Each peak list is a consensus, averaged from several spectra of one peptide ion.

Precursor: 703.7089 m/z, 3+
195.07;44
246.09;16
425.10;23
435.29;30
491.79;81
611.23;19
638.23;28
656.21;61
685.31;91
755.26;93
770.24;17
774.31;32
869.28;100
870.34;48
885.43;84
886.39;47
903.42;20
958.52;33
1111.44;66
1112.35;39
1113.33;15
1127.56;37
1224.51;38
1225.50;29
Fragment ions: b2 (195.07), b8 2+ (435.29), b9 2+ (491.79), b6-H2O (638.23), b6 (656.21), y6 (685.31), b7 (755.26), b8 (869.28), b8 isotope (870.34), y8 (885.43), y8 isotope (886.39), b10 (1111.44), b10 isotope (1112.35), y10 (1127.56), b11 (1224.51), b11 isotope (1225.50)
Sequence: HGC[+57.0215]TSLVNLELLSKPPSTR [0.90]
Explained intensity: 84%

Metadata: Sample: Zea mays. Fragmentation method: HCD. Fragment masses are of low resolution, good to about 0.5 m/z.